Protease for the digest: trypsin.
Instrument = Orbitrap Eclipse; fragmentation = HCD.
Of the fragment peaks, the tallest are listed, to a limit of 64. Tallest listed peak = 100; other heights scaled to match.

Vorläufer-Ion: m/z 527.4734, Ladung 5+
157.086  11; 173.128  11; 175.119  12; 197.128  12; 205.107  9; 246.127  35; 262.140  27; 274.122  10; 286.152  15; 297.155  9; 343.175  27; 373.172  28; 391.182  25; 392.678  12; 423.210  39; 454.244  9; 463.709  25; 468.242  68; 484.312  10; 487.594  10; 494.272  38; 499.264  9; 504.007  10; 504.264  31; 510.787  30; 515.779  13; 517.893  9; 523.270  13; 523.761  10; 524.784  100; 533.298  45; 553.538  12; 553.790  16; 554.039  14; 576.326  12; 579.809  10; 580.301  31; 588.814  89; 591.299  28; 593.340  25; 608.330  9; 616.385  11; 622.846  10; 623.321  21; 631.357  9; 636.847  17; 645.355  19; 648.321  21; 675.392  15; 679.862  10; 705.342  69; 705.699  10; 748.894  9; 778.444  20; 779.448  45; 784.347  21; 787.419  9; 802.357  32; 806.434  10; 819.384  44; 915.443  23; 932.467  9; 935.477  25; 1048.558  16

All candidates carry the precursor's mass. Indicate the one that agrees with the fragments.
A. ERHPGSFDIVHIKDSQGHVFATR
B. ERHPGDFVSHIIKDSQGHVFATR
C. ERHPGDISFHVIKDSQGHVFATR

A.

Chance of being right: 99%
Peak annotations: {"175.119": "y1", "286.152": "b2", "423.210": "b3", "463.709": "b8²⁺", "494.272": "y4", "499.264": "y13³⁺", "593.340": "y5", "623.321": "y11²⁺", "679.862": "y12²⁺", "787.419": "y7", "915.443": "b16-NH3²⁺"}